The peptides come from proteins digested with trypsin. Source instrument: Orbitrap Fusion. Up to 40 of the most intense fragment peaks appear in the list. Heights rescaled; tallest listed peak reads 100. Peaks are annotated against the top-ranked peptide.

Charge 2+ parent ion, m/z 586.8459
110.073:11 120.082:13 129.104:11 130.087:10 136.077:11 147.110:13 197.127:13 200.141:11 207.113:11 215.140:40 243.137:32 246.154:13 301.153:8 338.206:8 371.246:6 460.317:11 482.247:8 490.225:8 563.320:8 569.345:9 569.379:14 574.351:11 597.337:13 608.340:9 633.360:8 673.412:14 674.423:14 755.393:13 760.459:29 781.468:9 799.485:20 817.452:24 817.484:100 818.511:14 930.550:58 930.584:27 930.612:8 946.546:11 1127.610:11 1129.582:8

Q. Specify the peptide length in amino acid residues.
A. Residue count: 11.

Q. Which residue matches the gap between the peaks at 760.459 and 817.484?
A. Peak-to-peak difference 57.025; matches glycine (G), residue mass 57.021.

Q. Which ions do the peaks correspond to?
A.
ion	m/z
y1 +K	147.110
y4 +SLL	460.317
y5 +N	574.351
y6 +V	673.412
y7 +S	760.459
y8 +G	817.484
y9 +L	930.550
b2 +EL	243.137
y1-NH3	130.087
b3-H2O	338.206
a2	215.140
internal SVN	301.153

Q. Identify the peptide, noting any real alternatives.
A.
* ELLGSVNSLLK | very high

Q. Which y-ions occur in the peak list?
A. y1, y4, y5, y6, y7, y8 and y9.

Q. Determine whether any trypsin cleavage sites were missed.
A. None.

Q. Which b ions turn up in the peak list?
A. b2.